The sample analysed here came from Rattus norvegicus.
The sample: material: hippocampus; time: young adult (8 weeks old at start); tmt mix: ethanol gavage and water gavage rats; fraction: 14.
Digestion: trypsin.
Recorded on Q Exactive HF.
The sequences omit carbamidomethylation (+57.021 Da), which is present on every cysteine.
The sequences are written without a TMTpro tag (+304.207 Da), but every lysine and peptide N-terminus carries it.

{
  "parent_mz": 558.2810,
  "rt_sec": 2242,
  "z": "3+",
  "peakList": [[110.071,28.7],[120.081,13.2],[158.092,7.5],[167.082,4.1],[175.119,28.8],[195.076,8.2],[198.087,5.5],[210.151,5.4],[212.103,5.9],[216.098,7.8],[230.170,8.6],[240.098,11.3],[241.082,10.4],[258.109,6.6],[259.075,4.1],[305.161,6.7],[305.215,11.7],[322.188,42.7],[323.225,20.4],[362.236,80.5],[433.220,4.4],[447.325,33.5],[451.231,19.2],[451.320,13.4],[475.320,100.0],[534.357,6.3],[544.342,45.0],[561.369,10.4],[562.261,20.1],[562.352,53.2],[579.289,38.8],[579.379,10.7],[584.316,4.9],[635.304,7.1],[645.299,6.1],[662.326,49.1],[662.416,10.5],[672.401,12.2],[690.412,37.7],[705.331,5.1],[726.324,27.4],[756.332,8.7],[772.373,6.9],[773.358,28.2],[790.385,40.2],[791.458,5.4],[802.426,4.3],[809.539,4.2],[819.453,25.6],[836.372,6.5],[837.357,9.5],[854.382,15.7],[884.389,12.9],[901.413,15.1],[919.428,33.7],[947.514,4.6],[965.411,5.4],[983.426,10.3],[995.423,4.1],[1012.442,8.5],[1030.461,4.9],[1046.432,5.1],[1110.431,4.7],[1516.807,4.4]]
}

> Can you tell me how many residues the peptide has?
11 residues long.

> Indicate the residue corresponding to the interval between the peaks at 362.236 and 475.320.
The gap amounts to 113.084; the matching residue is leucine or isoleucine (L/I) at residue mass 113.084.

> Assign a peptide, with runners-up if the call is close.
GISQEQM[Oxidation]QEFR (firm, 99%)

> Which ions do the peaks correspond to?
imm(F) 120.081
y1-NH3 158.092
y1 175.119
internal-SQ-H2O 198.087
internal-SQ 216.098
internal-QE-H2O 240.098
internal-QE 258.109
y2-NH3 305.161
cleaved tag 305.215
y2 322.188
b1 362.236
y3-H2O 433.220
a2 447.325
y3 451.231
b2 475.320
a3 534.357
b3-H2O 544.342
y4-NH3 562.261
b3 562.352
y4 579.289
y5-CH4SO 662.326
a4 662.416
b4-H2O 672.401
b4 690.412
y5 726.324
y6-CH4SO 790.385
a5 791.458
b5-NH3 802.426
b5 819.453
y6-H2O 836.372
y6-NH3 837.357
y6 854.382
y7-CH4SO 919.428
b6 947.514
y7-H2O 965.411
y7 983.426

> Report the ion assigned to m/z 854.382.
You are looking at y6 at m/z 854.382, which corresponds to the last 6 residues (QMQEFR), charge 1+.

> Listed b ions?
b1, b2, b3, b4, b5 and b6.

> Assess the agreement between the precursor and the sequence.
With a calculated m/z of 558.2810, the error comes to 0.0 ppm.